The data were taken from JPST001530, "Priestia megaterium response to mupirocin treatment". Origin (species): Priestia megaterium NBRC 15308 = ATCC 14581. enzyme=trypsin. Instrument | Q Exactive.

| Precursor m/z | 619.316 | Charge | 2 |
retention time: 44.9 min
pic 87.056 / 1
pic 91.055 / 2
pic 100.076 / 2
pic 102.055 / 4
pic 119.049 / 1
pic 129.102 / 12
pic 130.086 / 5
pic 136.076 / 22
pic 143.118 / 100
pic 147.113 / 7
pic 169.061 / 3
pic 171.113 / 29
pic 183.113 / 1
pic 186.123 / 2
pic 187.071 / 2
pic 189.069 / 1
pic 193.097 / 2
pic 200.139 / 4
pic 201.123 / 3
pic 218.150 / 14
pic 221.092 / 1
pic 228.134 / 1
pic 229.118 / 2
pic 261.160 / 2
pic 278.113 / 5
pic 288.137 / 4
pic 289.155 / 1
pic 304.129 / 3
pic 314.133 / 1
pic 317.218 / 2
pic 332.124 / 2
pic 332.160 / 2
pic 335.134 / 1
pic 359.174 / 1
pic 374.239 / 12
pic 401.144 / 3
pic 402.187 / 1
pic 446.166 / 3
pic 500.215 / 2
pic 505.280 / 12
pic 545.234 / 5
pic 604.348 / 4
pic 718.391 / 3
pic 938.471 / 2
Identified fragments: 143.118 a2, 171.113 b2, 136.076 imm. Y, 218.150 y2, 374.239 y4, 505.280 y5, 129.102 y1-H2O, 147.113 y1, 130.086 y1-NH3, 278.113 int(YN), 200.139 y2-H2O, 288.137 int(VMG), 102.055 imm. E, 604.348 y6, 718.391 y7, 201.123 y2-NH3, 169.061 int(EG-H2O), 193.097 int(GY-CO), 938.471 y9, 317.218 y3, 187.071 int(EG), 229.118 int(VE), 359.174 int(MGVA), 335.134 int(GYN), 87.056 imm. N, 189.069 int(MG), 221.092 int(GY), 228.134 int(GVA)
Putative peptide: AVEGYNVMGVAK
Reliability: almost certain
Calculated mass: 1236.6173 Da
Bonds covered: 9 of 11
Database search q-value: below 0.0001
Source protein: Enoyl-[acyl-carrier-protein] reductase [NADH] (BG04_262, A0A0B6AAB9)
Residues: 156-167
Species: Priestia megaterium
Stretches of unproven order: A1-V2, G4-Y5